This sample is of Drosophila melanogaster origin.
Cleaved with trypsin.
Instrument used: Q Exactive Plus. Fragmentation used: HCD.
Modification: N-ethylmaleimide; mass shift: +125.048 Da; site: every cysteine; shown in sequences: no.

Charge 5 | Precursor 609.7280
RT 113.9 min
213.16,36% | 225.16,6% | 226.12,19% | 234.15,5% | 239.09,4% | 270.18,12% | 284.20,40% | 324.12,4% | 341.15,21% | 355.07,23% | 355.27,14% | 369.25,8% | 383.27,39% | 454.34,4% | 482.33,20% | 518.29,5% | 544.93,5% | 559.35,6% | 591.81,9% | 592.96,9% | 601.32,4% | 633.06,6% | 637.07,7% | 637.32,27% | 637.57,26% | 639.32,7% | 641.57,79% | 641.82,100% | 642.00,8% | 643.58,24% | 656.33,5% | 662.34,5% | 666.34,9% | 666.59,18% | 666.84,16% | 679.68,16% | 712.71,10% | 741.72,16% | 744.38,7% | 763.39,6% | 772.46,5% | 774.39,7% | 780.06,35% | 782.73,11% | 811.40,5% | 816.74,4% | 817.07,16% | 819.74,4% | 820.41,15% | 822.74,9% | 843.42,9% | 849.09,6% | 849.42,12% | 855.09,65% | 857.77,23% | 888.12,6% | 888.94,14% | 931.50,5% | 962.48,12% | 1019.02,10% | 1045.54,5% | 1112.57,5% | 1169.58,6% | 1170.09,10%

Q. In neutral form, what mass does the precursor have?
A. Result 3043.604 Da; calc: (m/z − 1.00728) × 5.

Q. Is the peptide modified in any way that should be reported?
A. No reportable modification.

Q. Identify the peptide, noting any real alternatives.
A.
1) VIAVVPQDSVLFHNTIEHNIHYGNLSK, 0.99

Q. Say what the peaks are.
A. b2 (213.16) | internal PQ (226.12) | y2 (234.15) | internal AVV (270.18) | b3 (284.20) | internal PQD (341.15) | a4 (355.27) | b4 (383.27) | a5 (454.34) | b5 (482.33) | y5 (518.29) | y10²⁺ (591.81) | y15³⁺ (592.96) | y11²⁺ (656.33) | y17³⁺ (679.68) | y18³⁺ (712.71) | y19³⁺ (741.72) | y13²⁺ (763.39) | y20³⁺ (780.06) | y14²⁺ (820.41) | y21³⁺ (822.74) | y22³⁺ (855.09) | y23³⁺ (888.12) | y15²⁺ (888.94) | y8 (931.50) | y16²⁺ (962.48) | y17²⁺ (1019.02) | y9 (1045.54) | y20²⁺ (1169.58) | y20²⁺+i (1170.09)

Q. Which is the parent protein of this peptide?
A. Iron-sulfur clusters transporter ABCB7, mitochondrial (ABCB7, Q9W0C5), residues 560 to 586 (not unique: other genes encoding it, 2).

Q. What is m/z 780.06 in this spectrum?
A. The annotation at m/z 780.06 is y20³⁺, which stands for the last 20 residues (DSVLFHNTIEHNIHYGNLSK), charge 3+.

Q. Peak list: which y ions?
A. y2, y5, y8, y9, y10, y11, y13, y14, y15, y16, y17, y18, y19, y20, y21, y22 and y23.